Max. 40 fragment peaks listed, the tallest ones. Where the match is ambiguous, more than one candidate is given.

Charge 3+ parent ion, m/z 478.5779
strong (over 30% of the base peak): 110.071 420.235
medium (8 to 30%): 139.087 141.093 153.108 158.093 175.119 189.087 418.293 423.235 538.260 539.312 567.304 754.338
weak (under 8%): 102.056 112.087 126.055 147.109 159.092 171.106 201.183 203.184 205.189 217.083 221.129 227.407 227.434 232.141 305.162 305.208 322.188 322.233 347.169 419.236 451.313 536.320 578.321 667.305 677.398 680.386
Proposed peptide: (itraq8)-DFLSEDTFR
Confidence in the match: 0.99
Alternative assignments: n/a
PTMs: an iTRAQ 8-plex tag on the N-terminus
Theoretical neutral mass: 1432.7141 Da
Precursor mass error: -1.6 ppm
Share of listed intensity explained: 62%
Bond coverage: 8 of 8
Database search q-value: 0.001
Source protein: Aminopeptidase (ERAP2, A0A452F430)
Residues whose order the peaks leave open: none
Assignments:
420.235: b1
567.304: b2
754.338: y6
175.119: y1
423.235: y3
539.312: a2
538.260: y4
189.087: int(SE-CO)
158.093: y1-NH3
667.305: y5
217.083: int(SE)
305.162: y2-NH3
102.056: immonium E
322.188: y2
112.087: immonium R-NH3
680.386: b3

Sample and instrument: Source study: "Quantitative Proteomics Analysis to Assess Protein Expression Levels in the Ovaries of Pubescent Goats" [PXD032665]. Sample: Capra hircus. Sample details: strain: Anhui white goat; material: ovary; itraq mix: prepubertal and pubertal ovaries. Protein digestion was performed with trypsin. Acquisition was done on Q Exactive HF.